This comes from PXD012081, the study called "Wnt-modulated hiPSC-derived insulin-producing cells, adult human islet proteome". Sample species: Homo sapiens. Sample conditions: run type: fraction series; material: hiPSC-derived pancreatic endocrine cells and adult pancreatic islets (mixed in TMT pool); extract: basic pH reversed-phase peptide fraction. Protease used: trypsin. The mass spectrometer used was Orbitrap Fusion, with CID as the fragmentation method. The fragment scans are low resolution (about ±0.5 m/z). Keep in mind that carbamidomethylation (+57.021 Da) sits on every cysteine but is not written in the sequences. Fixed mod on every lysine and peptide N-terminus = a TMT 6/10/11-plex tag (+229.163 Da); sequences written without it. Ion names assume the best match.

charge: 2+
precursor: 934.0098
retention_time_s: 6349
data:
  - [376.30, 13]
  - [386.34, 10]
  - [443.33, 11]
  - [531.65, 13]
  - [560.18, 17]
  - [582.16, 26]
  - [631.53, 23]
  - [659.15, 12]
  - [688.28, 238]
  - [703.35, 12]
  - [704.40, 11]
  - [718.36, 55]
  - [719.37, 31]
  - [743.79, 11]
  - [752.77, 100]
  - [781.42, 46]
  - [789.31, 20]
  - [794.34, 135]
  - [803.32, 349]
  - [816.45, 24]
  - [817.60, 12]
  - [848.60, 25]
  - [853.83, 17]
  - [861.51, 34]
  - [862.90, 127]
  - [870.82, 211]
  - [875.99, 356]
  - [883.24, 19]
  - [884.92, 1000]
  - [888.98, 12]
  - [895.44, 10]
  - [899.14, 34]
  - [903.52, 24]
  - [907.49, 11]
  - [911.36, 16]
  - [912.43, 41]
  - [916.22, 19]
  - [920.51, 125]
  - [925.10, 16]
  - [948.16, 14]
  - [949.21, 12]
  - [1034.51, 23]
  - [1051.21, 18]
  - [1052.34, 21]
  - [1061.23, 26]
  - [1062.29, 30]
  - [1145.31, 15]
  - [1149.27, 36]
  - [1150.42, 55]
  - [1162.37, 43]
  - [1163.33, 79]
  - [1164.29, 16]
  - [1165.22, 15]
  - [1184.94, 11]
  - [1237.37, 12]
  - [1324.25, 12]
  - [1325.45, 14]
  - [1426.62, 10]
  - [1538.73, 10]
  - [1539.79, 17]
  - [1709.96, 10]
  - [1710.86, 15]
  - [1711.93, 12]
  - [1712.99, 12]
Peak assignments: [(631.53, "y4"), (718.36, "y5"), (920.51, "y7"), (903.52, "y7-NH3"), (719.37, "y5 isotope")]
Candidates, best first: {"VLTCIMSDSPSAK": 0.90}
PTMs: only the fixed ones
Elemental formula: C74[13C]8H141N17[15N]2O25S2
Precursor error: +2.9 ppm
Intensity explained: 7%
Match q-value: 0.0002
Source protein: Neurobeachin-like protein 2 (NBEAL2, Q6ZNJ1)
Location: 387-399
Precursor neutral mass: 1866.005 Da